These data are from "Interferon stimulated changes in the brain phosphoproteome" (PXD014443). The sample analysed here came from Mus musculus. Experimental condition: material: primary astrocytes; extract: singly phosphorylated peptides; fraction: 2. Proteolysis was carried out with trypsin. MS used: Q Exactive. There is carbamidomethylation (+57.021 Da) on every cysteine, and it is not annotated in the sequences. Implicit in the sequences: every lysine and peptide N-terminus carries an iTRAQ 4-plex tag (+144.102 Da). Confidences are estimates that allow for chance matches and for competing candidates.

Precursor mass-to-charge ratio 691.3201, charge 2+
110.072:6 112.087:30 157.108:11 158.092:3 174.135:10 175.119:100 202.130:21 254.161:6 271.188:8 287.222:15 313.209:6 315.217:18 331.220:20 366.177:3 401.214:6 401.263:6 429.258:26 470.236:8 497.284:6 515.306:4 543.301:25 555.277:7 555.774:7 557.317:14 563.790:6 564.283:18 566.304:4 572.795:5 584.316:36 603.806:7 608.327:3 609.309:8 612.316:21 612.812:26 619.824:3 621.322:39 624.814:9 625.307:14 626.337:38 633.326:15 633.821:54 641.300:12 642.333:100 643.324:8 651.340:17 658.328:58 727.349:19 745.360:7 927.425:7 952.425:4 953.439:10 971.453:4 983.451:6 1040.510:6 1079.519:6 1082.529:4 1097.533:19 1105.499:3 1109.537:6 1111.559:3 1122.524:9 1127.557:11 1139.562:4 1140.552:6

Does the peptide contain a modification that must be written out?
Yes. Reportable: phosphorylation on S6.

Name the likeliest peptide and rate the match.
#1 GLNNDS[+79.9663]PERR [99%]

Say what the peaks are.
175.119 y1 | 331.220 y2 | 557.317 y4 | 202.130 b1 | 315.217 b2 | 429.258 b3 | 543.301 b4 | 658.328 b5 | 157.108 y1-H2O | 158.092 y1-NH3 | 313.209 y2-H2O | 626.337 y5-H3PO4 | 1082.529 y9-H3PO4 | 641.300 b5-NH3 | 727.349 b6-H3PO4 | 953.439 b8-H3PO4 | 1109.537 b9-H3PO4 | 555.277 b9-H3PO4++ | 174.135 a1 | 287.222 a2 | 401.263 a3 | 515.306 a4 | 642.333 precursor-H3PO4++ | 112.087 Imm-R-NH3 | 555.774 b9-H3PO4++ isotope